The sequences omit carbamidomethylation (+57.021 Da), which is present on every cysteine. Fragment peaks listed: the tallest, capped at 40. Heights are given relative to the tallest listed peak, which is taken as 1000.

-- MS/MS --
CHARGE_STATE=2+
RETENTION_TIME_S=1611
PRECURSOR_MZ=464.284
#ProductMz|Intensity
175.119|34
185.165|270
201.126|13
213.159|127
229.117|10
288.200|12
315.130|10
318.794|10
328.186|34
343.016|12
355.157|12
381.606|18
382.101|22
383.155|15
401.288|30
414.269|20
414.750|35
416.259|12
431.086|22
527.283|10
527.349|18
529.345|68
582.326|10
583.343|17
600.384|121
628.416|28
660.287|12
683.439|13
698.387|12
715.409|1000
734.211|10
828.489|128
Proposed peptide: VLDAQIIR
Match confidence: almost certain, 99%
PTMs: none | Monoisotopic mass: 926.5549 Da | Explained intensity: 88% | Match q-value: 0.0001 | From protein: Pyrophosphate--fructose 6-phosphate 1-phosphotransferase subunit alpha (PFP-ALPHA, A0A2R6RM90) | Position in protein: 75-82 | Observed mass: 926.553 Da | Order taken from the database: none
Fragment assignments: y1+ at 175.12 | y2+ at 288.20 | y3+ at 401.29 | y4+ at 529.35 | y5+ at 600.38 | y6+ at 715.41 | y7+ at 828.49 | y7++ at 414.75 | b2+ at 213.16 | b3+ at 328.19 | b5+ at 527.28 | y6-NH3+ at 698.39 | a2+ at 185.17 | internal-LD at 229.12 | internal-DAQ at 315.13

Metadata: The origin of the sample is Actinidia chinensis. Digestion was done with trypsin. For these measurements the instrument was TripleTOF 6600.